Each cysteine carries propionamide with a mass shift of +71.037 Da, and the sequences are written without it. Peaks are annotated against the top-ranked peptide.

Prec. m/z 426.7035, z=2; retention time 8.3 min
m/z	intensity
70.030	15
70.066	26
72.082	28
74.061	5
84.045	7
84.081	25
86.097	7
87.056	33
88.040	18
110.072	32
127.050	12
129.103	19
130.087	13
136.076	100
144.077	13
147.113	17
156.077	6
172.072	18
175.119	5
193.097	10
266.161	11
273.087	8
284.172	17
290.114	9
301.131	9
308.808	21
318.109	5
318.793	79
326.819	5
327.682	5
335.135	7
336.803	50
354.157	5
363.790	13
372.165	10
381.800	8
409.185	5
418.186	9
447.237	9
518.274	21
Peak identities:
147.113  y1 +K
284.172  y2 +H
447.237  y3 +Y
518.274  y4 +A
172.072  b2 +NG
335.135  b3 +Y
129.103  y1-H2O
130.087  y1-NH3
266.161  y2-H2O
318.109  b3-NH3
87.056  a1
144.077  a2
301.131  internal YH
372.165  internal AYH
84.081  immonium K-NH3
110.072  immonium H
136.076  immonium Y
Rank 1: NGYAYHK - very high
Calculated mass: 851.3926 Da
Explained intensity: 50%
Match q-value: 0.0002
From protein: Contactin-1 (CNTN1, Q12860)
Stretches of unproven order: N1-G2

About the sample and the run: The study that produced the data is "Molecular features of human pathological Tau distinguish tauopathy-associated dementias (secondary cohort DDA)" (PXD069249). organism=Homo sapiens. Experimental condition: material: brain tissue, Brodmann area 39; extract: sarkosyl-insoluble fraction; clinical group: progressive supranuclear palsy. Protease: trypsin. Instrument used: Q Exactive HF. Fragmentation used: HCD.